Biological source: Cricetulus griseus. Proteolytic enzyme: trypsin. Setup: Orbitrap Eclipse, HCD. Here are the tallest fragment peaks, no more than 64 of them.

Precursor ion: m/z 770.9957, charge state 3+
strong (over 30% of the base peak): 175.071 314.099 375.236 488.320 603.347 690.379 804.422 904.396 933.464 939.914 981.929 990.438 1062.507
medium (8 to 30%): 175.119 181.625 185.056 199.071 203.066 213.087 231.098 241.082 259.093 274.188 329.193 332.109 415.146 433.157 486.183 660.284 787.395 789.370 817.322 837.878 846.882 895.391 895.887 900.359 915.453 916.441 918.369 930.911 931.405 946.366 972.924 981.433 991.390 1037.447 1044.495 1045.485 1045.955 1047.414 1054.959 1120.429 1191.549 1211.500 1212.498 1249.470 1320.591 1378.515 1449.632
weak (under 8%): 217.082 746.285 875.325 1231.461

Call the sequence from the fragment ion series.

Charge 3+ and m/z 770.9957 put the neutral mass of the precursor at 2309.965 Da.

y series, read from the C-terminus, beginning at water plus a proton (19.018):
y1 175.119: +156.101 = R
y2 274.188: +99.069 = V
y3 375.236: +101.048 = T
y4 488.320: +113.084 = L/I
y5 603.347: +115.027 = D
y6 690.379: +87.032 = S
y7 804.422: +114.043 = N
y8 933.464: +129.042 = E
y9 1062.507: +129.043 = E
y10 1191.549: +129.042 = E
y11 1320.591: +129.042 = E
y12 1449.632: +129.041 = E
What remains between the final y ion and the whole peptide (MH+)? 861.34 = residues left unassigned

Reading from the N-terminal end, the b series starts at a proton (1.007):
b2 203.066: +202.059 = a gap that could be A + M, or D + S
b3 332.109: +129.043 = E
b4 433.157: +101.048 = T
b? 991.390: +558.233 = residues left unassigned
b? 1120.429: +129.039 = E
b? 1249.470: +129.041 = E
b? 1378.515: +129.045 = E

The complement of y 1449.632 lies 429.19 from b 433.157: residues left unassigned

That gives [202.059 Da]ET[429.19 Da]EEEEENSDLTVR; these steps do not settle the rest. L stands for leucine or isoleucine, which have the same mass.

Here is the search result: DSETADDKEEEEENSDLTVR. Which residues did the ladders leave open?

DS weighs 202.059, for the gap of 202.059.
ADDK weighs 429.186, for the gap of 429.19.
Whole peptide: calculated 2309.962 Da, measured 2309.965.

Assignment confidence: 99%
Peaks accounted for: 175.071: a2 | 175.119: y1 | 185.056: b2-H2O | 199.071: internal-SE-H2O | 203.066: b2 | 213.087: internal-ET-H2O | 217.082: internal-SE | 231.098: internal-ET | 241.082: internal-EE-H2O | 259.093: internal-EE | 274.188: y2 | 314.099: b3-H2O | 332.109: b3 | 375.236: y3 | 415.146: b4-H2O | 433.157: b4 | 486.183: b5-H2O | 488.320: y4 | 603.347: y5 | 690.379: y6 | 787.395: y7-NH3 | 789.370: y13 2+ | 804.422: y7 | 837.878: y14-H2O 2+ | 846.882: y14 2+ | 895.391: y15-H2O 2+ | 895.887: y15-NH3 2+ | 904.396: y15 2+ | 915.453: y8-H2O | 916.441: y8-NH3 | 930.911: y16-H2O 2+ | 931.405: y16-NH3 2+ | 933.464: y8 | 939.914: y16 2+ | 981.433: y17-H2O 2+ | 981.929: y17-NH3 2+ | 990.438: y17 2+ | 991.390: b9 | 1044.495: y9-H2O | 1045.485: y9-NH3 | 1045.955: y18-H2O 2+ | 1054.959: y18 2+ | 1062.507: y9 | 1120.429: b10 | 1191.549: y10 | 1231.461: b11-H2O | 1249.470: b11 | 1320.591: y11 | 1378.515: b12 | 1449.632: y12